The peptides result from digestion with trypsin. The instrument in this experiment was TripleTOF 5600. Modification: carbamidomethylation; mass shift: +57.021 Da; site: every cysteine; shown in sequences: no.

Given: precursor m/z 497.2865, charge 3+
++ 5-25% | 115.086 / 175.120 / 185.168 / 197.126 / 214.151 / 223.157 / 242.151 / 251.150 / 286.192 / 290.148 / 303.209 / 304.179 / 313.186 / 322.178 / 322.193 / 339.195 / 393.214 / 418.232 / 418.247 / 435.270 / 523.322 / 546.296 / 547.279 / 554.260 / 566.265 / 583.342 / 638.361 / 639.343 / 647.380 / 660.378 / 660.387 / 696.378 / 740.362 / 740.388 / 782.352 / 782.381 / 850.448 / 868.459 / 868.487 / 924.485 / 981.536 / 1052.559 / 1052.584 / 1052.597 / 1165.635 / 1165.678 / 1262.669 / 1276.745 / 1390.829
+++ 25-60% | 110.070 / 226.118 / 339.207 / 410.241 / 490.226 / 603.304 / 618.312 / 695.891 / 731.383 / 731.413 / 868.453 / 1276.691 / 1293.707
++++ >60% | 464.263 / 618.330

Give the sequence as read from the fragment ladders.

The neutral mass is 1488.838 Da for the 3+ precursor at m/z 497.2865.

y series from the C-terminal end, starting value H2O + H+ (19.018):
y2 303.209: +284.191 = a gap that could be K + R
y3 418.247: +115.038 = D
y4 547.279: +129.032 = E
y5 618.312: +71.033 = A
y6 731.413: +113.101 = L/I
y7 868.459: +137.046 = H
y8 981.536: +113.077 = L/I
y9 1052.584: +71.048 = A
y10 1165.678: +113.094 = L/I
Final y -> MH+: 324.17 = a stretch that the mass alone does not identify

The steps fix [324.17 Da]LALHLAED[284.191 Da], where a mass stands for residues that they leave open. L stands for leucine or isoleucine, which have the same mass.

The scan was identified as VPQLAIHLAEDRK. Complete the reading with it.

The gap of 324.17 is VPQ, calculated 324.180.
The gap of 284.191 is RK, calculated 284.196.
The whole peptide comes to 1488.841 Da, against 1488.838 measured.

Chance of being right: 99%
Fragment matches:
mz,ion
110.070,immonium H
197.126,b2
286.192,y2-17
303.209,y2
313.186,QLA internal
410.241,PQLA internal
418.247,y3
435.270,LAIH internal
464.263,y12^3
523.322,PQLAI internal
547.279,y4
583.342,y10^2
618.312,y5
638.361,y11-18^2
647.380,y11^2
660.378,PQLAIH internal
695.891,y12^2
731.413,y6
850.448,y7-18
868.459,y7
981.536,y8
1052.584,y9
1165.678,y10
1276.691,y11-17
1293.707,y11